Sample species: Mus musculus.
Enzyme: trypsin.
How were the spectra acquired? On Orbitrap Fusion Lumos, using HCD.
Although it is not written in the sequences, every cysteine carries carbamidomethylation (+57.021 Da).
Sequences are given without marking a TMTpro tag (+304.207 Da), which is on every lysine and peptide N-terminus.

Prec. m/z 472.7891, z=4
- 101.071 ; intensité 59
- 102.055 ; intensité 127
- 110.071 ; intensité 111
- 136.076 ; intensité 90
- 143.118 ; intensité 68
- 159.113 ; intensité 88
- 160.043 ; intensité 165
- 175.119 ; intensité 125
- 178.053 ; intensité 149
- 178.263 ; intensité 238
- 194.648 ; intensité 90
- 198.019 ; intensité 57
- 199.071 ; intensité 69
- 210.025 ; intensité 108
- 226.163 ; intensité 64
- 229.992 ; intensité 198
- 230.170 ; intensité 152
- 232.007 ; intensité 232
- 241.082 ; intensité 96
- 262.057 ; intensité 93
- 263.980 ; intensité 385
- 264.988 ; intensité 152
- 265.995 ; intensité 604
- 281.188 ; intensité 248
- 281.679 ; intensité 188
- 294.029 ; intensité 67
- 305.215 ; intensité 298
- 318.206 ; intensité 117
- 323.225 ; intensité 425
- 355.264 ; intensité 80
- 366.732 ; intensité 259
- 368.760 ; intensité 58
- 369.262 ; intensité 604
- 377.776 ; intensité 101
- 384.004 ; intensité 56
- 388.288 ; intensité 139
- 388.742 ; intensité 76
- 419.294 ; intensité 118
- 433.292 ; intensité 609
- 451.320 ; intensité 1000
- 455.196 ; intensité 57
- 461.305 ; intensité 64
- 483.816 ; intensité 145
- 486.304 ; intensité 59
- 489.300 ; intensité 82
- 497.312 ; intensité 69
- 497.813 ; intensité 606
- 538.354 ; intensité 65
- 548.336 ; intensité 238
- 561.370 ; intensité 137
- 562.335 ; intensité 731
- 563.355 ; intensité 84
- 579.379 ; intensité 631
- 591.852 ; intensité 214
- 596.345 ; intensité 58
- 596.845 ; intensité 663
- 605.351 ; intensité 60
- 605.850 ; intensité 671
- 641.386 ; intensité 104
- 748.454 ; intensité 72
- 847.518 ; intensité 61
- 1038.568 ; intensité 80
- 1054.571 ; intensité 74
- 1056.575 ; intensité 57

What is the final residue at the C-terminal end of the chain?
Lysine, symbol K.

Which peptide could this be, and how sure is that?
KQEESVQK
Certainty: very high
Could also be: none close

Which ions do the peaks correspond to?
  101.071 imm(Q)
  102.055 imm(E)
  226.163 y(1)++
  281.679 y(2)-NH3++
  305.215 cleaved tag
  369.262 b(1)++
  433.292 b(2)++
  451.320 y(1)
  489.300 b(3)-NH3++
  497.813 b(3)++
  561.370 y(2)-H2O
  562.335 b(4)++
  579.379 y(2)
  596.845 b(5)-H2O++
  605.850 b(5)++
  748.454 y(4)-NH3

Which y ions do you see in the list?
y1 and y2.

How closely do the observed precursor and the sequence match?
A theoretical m/z of 472.7885 puts the error at +1.4 ppm.

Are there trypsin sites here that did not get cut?
The number of missed sites is 1: after K1.

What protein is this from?
ATPase family AAA domain-containing protein 3A (Atad3a, Q925I1), residues 157 to 164.